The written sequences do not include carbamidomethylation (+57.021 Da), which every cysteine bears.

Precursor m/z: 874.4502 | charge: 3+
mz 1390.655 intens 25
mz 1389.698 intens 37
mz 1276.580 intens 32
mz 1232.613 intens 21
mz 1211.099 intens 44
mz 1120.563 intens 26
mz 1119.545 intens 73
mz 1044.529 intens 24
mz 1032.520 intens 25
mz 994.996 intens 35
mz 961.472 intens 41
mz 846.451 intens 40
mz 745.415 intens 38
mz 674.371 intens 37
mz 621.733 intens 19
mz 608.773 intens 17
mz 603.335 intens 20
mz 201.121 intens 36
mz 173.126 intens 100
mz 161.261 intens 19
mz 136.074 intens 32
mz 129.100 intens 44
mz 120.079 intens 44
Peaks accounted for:
- y5, 603.335
- y6, 674.371
- y7, 745.415
- y8, 846.451
- y9, 961.472
- y10, 1032.520
- y11, 1119.545
- y12, 1232.613
- y19 2+, 994.996
- y23 2+, 1211.099
- b2, 201.121
- b12, 1276.580
- b13, 1389.698
- b21-H2O 2+, 1044.529
- a2, 173.126
- imm. F, 120.079
First choice: SIADFVDSGRDLILSADTAASDLIR (prob. 0.90)
Modifications: none
Chemical formula: C112H185N31O41
Calculated mass: 2620.3344 Da
Bond coverage: 11 of 24
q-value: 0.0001
Observed mass: 2620.329 Da

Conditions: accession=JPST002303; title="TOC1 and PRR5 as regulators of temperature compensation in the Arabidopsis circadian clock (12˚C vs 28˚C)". The sample is from Arabidopsis thaliana. The proteins underwent trypsin digestion. For these measurements the instrument was Orbitrap Exploris 480 and fragmentation was done by HCD.